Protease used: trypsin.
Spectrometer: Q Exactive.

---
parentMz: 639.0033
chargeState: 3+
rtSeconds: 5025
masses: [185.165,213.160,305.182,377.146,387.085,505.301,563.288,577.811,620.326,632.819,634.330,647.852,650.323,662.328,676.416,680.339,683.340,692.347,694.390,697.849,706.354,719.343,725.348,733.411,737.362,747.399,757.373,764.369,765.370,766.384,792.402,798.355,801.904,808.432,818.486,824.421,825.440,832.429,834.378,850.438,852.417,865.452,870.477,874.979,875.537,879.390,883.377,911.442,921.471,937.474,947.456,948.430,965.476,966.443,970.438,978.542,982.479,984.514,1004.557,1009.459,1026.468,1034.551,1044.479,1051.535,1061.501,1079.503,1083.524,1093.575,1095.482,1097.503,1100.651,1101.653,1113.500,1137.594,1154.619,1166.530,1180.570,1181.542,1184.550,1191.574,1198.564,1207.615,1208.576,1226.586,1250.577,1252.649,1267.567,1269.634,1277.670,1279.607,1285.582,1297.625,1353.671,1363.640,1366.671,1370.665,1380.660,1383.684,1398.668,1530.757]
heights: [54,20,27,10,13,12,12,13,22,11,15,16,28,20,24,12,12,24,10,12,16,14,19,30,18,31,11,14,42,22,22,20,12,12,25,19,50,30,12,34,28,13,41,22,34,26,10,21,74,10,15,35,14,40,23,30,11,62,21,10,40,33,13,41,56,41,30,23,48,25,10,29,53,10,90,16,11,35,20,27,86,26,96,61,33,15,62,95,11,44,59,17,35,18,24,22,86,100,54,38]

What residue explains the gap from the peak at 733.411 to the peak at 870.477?
It works out to 137.066, which fits histidine (H) (residue mass 137.059).

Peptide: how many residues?
The peptide has 18 residues.

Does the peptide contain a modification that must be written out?
No reportable modification.

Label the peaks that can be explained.
y3 +KGT = 305.18, y5 +SL = 505.30, y6 +D = 620.33, y7 +L = 733.41, y8 +H = 870.48, y9 +N = 984.51, y11 +GL = 1154.62, y11^2+ = 577.81, y12 +D = 1269.63, y13 +N = 1383.68, y13^2+ = 692.35, y14 +F = 1530.76, b2 +VI = 213.16, y11-NH3 = 1137.59, y13-NH3 = 1366.67, y13-H2O^2+ = 683.34, y14-NH3^2+ = 757.37, y15-H2O^2+ = 792.40, b12-H2O = 1277.67, a2 = 185.17, int FND = 377.15

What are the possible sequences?
1. VITAFNDGLNHLDSLKGT, 0.99

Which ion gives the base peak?
Ion y13 is the peak at m/z 1383.684: the last 13 residues (NDGLNHLDSLKGT), charge 1+.